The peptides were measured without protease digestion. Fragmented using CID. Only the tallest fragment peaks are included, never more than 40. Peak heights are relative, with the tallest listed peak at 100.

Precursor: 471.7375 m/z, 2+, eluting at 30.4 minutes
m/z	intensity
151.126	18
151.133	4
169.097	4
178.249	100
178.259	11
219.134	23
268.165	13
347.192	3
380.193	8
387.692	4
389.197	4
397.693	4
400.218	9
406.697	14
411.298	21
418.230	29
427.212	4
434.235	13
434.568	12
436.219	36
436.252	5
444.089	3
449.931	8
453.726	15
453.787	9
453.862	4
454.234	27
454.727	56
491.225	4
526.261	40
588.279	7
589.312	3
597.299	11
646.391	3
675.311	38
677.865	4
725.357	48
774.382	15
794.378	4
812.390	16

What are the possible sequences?
APVSPHSTF
How sure: 0.99

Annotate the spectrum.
{"491.225": "y4", "588.279": "y5", "675.311": "y6", "774.382": "y7", "387.692": "y7++", "436.219": "y8++", "169.097": "b2", "268.165": "b3", "589.312": "b6", "389.197": "b8++", "427.212": "y8-H2O++", "434.235": "b5-H2O", "380.193": "b8-H2O++"}

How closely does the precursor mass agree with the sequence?
With a calculated m/z of 471.7376, the error comes to -0.2 ppm.